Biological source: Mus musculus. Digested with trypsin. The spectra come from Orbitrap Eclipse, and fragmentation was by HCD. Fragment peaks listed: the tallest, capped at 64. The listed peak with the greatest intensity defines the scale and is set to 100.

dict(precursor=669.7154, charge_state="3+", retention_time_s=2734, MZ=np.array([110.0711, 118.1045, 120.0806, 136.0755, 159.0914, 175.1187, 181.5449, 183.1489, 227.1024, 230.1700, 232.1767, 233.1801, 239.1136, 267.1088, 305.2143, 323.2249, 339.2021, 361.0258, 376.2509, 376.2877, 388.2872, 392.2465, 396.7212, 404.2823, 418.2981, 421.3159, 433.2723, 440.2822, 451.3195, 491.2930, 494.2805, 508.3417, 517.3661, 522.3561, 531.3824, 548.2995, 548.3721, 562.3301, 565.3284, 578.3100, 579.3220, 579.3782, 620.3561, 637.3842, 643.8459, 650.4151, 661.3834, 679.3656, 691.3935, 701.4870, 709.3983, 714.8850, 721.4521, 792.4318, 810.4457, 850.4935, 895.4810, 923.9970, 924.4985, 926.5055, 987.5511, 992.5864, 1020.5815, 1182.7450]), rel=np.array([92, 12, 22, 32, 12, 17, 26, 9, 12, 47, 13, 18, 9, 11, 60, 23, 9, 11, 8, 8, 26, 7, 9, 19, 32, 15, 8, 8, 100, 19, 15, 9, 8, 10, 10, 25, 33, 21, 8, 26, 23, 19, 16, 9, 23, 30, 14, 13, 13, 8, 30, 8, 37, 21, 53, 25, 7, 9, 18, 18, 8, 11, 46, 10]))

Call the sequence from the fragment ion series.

Since the precursor at m/z 669.7154 has charge 3+, its neutral mass is 2006.124 Da.

Beginning at water plus a proton (19.018), read the y ions from the C-terminus:
y1 451.3195: +432.3017 = K(+304.21)
y2 579.3782: +128.0587 = Q
y3 650.4151: +71.0369 = A
y4 721.4521: +71.0370 = A
y5 850.4935: +129.0414 = E
y6 987.5511: +137.0576 = H
From: last y ion; to: whole peptide (MH+); difference: 1019.58 = a gap (residues unknown)

b ions read from the N-terminal end; the starting point is a proton (1.007):
b1 491.2930: +490.2857 = W with the terminal +304.21
b2 562.3301: +71.0371 = A
b3 709.3983: +147.0682 = F
b4 810.4457: +101.0474 = T
b6 1020.5815: +210.1358 = perhaps L/I + P (order unknown)

Putting the steps together: (+304.21)-WAFT{210.1358}HEAAQK(+304.21). This is not a full sequence.

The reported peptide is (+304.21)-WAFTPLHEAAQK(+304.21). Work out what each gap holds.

210.1358 Da is PL, whose residues add up to 210.137.
Whole peptide: calculated 2006.123 Da, measured 2006.124.

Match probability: 0.99
Peak annotations: 110.0711 (immonium H), 120.0806 (immonium F), 159.0914 (immonium W), 239.1136 (int. HE-CO), 267.1088 (int. HE), 305.2143 (cleaved tag), 451.3195 (y1), 491.2930 (b1), 494.2805 (y6++), 562.3301 (b2), 579.3220 (b7++), 579.3782 (y2), 643.8459 (b8++), 650.4151 (y3), 679.3656 (b9++), 691.3935 (b3-H2O), 709.3983 (b3), 714.8850 (b10++), 721.4521 (y4), 792.4318 (b4-H2O), 810.4457 (b4), 850.4935 (y5), 987.5511 (y6), 992.5864 (a6), 1020.5815 (b6)